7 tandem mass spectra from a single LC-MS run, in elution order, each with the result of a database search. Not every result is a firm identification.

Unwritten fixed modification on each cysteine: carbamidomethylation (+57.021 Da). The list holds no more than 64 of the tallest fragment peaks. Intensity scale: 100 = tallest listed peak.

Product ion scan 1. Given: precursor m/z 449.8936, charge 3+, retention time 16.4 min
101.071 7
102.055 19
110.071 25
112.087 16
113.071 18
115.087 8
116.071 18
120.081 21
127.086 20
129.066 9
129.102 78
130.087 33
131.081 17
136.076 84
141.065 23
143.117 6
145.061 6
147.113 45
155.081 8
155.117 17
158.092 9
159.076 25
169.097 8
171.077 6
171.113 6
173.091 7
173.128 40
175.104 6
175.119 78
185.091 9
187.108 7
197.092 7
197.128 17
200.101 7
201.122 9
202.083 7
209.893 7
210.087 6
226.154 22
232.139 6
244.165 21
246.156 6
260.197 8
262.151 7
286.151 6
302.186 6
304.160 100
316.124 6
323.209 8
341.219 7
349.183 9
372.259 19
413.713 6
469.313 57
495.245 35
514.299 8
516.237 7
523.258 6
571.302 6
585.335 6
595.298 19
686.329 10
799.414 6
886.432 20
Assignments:
| m/z | ion |
|---|---|
| 175.119 | y1+ +R |
| 304.160 | y2+ +E |
| 516.237 | y4+ +PD |
| 413.713 | y7++ +GPR |
| 495.245 | y8++ +Y |
| 595.298 | y10++ +SI |
| 159.076 | b2+ +GT |
| 158.092 | y1-NH3+ |
| 286.151 | y2-H2O+ |
| 141.065 | b2-H2O+ |
| 131.081 | a2+ |
| 102.055 | imm. E |
| 112.087 | imm. R-NH3 |
| 136.076 | imm. Y |
Best candidate: GTSIYGPRPDER
Chance of being right: 0.90
Chemical formula: C57H90N18O20; Matched intensity: 38%; From protein: Fe2OG dioxygenase domain-containing protein (PTTT1_LOCUS44604, A0A8J9SGU8)

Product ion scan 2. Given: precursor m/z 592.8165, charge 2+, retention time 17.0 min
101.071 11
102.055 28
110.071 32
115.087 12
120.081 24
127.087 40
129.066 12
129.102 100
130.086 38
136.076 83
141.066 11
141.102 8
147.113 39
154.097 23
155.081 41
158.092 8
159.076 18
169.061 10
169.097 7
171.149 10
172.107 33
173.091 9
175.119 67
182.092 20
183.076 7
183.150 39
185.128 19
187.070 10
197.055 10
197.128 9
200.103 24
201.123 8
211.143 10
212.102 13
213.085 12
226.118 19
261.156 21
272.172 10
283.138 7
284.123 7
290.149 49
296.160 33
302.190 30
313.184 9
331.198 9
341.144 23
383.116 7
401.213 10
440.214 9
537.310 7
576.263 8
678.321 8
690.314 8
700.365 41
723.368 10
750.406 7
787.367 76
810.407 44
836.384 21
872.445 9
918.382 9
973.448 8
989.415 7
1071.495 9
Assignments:
| m/z | ion |
|---|---|
| 147.113 | y1+ +K |
| 261.156 | y2+ +N |
| 700.365 | y6+ |
| 401.213 | y7++ +T |
| 872.445 | y8+ +A |
| 200.103 | b2+ +QA |
| 313.184 | b3+ +L |
| 129.102 | y1-H2O+ |
| 130.086 | y1-NH3+ |
| 182.092 | b2-H2O+ |
| 183.076 | b2-NH3+ |
| 296.160 | b3-NH3+ |
| 101.071 | a1+ |
| 172.107 | a2+ |
| 341.144 | PDQ internal |
| 440.214 | PDQV internal |
Best candidate: QALATPDQVNK
Chance of being right: 0.90
Chemical formula: C50H85N15O18; Matched intensity: 31%; From protein: Aldehyde dehydrogenase domain-containing protein (PTTT1_LOCUS24567, A0A8J9X494)

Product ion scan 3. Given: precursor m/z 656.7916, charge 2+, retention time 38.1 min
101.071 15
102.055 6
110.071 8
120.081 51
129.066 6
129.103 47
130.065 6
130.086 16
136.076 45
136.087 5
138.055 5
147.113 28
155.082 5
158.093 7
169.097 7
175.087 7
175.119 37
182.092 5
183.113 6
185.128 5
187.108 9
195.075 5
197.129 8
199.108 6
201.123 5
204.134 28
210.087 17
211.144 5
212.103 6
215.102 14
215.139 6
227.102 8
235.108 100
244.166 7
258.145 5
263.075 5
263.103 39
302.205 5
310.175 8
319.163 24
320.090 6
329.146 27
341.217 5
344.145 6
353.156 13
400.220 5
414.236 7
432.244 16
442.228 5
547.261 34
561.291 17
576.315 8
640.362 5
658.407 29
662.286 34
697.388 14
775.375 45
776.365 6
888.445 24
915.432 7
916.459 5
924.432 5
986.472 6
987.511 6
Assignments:
| m/z | ion |
|---|---|
| 147.113 | y1+ +K |
| 204.134 | y2+ +G |
| 319.163 | y3+ +D |
| 432.244 | y4+ +I |
| 561.291 | y5+ +E |
| 775.375 | y7+ +DV |
| 263.103 | b2+ +DF |
| 129.103 | y1-H2O+ |
| 130.086 | y1-NH3+ |
| 187.108 | y2-NH3+ |
| 414.236 | y4-H2O+ |
| 235.108 | a2+ |
| 320.090 | GM(ox)D internal |
| 344.145 | DVE internal |
| 102.055 | imm. E |
| 120.081 | imm. F |
Best candidate: DFAGM(ox)DVEIDGK
Chance of being right: 0.98
Chemical formula: C55H85N13O22S; Matched intensity: 46%; From protein: 20 kDa chaperonin, chloroplastic (PTTT1_LOCUS7215, A0A8J9SZJ8)

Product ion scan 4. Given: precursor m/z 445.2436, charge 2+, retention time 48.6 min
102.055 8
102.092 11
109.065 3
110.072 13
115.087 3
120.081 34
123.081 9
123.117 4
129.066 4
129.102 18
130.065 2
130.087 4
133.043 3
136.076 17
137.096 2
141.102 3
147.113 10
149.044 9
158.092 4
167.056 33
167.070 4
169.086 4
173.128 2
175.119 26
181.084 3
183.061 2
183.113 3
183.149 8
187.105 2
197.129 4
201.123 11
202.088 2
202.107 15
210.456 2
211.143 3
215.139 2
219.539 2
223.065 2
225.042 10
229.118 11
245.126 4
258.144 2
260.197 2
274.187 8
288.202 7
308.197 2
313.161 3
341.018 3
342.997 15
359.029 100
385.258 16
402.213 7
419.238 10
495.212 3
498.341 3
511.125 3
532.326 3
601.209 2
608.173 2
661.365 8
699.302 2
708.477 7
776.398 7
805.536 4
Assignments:
| m/z | ion |
|---|---|
| 175.119 | y1+ +R |
| 419.238 | y3+ +PF |
| 532.326 | y4+ +I |
| 661.365 | y5+ +E |
| 776.398 | y6+ +D |
| 229.118 | b2+ +LD |
| 158.092 | y1-NH3+ |
| 402.213 | y3-NH3+ |
| 201.123 | a2+ |
| 102.055 | imm. E |
| 120.081 | imm. F |
Best candidate: LDEIPFR
Chance of being right: 0.90
Chemical formula: C41H64N10O12; Matched intensity: 24%; From protein: Uncharacterized protein (PHATRDRAFT_9706, B7FT44)

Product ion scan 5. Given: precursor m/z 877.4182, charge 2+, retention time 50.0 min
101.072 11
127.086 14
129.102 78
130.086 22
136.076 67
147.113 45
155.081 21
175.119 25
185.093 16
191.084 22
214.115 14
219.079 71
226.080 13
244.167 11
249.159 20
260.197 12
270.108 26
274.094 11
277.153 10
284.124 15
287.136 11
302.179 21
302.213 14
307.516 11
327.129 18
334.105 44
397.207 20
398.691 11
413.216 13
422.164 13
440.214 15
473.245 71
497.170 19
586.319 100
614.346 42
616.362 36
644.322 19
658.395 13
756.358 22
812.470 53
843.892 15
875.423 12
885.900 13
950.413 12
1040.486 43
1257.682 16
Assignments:
| m/z | ion |
|---|---|
| 147.113 | y1+ +K |
| 260.197 | y2+ +L |
| 586.319 | y5+ +PDN |
| 219.079 | b2+ +M(ox)A |
| 334.105 | b3+ +D |
| 497.170 | b4+ +Y |
| 129.102 | y1-H2O+ |
| 130.086 | y1-NH3+ |
| 155.081 | b2-CH4SO+ |
| 270.108 | b3-CH4SO+ |
| 191.084 | a2+ |
| 327.129 | PDN internal |
| 440.214 | IPDN internal |
| 136.076 | imm. Y |
Best candidate: M(ox)ADYLDDSKIPDNLK
Chance of being right: 0.90
Chemical formula: C75H120N18O28S; Matched intensity: 47%; From protein: Uncharacterized protein (PTTT1_LOCUS45619, A0A8J9SH78)

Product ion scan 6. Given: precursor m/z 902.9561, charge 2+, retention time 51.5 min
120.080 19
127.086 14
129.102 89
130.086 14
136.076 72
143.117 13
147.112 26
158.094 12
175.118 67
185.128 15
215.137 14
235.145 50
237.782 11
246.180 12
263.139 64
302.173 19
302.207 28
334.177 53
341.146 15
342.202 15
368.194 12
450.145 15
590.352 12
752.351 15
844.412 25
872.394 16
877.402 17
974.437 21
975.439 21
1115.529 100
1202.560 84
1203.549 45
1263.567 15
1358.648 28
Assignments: -
Best candidate: no peptide assigned

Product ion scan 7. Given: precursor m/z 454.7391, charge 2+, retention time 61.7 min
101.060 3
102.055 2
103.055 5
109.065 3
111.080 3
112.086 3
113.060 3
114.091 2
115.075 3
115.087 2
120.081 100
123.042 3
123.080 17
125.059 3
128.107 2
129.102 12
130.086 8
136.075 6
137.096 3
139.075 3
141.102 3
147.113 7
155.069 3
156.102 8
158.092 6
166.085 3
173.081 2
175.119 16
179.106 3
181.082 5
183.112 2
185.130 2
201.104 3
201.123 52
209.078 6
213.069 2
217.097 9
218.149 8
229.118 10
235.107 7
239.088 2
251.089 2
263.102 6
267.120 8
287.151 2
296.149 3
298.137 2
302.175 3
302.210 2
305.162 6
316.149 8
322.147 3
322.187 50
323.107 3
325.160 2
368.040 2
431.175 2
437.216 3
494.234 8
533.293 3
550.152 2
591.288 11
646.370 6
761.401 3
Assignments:
| m/z | ion |
|---|---|
| 147.113 | y1+ +K |
| 218.149 | y2+ +A |
| 533.293 | y5+ +SDI |
| 646.370 | y6+ +L |
| 761.401 | y7+ +D |
| 263.102 | b2+ +FD |
| 129.102 | y1-H2O+ |
| 130.086 | y1-NH3+ |
| 201.123 | y2-NH3+ |
| 235.107 | a2+ |
| 185.130 | IA internal |
| 229.118 | DL internal |
| 298.137 | DLS-H2O internal |
| 316.149 | DLS internal |
| 431.175 | DLSD internal |
| 120.081 | imm. F |
Best candidate: FDLSDIAK
Chance of being right: 0.80
Alternative assignments: something else, 0.20

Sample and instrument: The sample was taken from Phaeodactylum tricornutum. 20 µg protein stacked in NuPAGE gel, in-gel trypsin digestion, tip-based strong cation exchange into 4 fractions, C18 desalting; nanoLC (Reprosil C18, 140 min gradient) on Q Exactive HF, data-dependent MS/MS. The sample: strain: Pt1 CCMP2561; material: cells; time: 7 days. Digestion of the proteins employed trypsin. Spectra were recorded on Q Exactive HF using HCD fragmentation.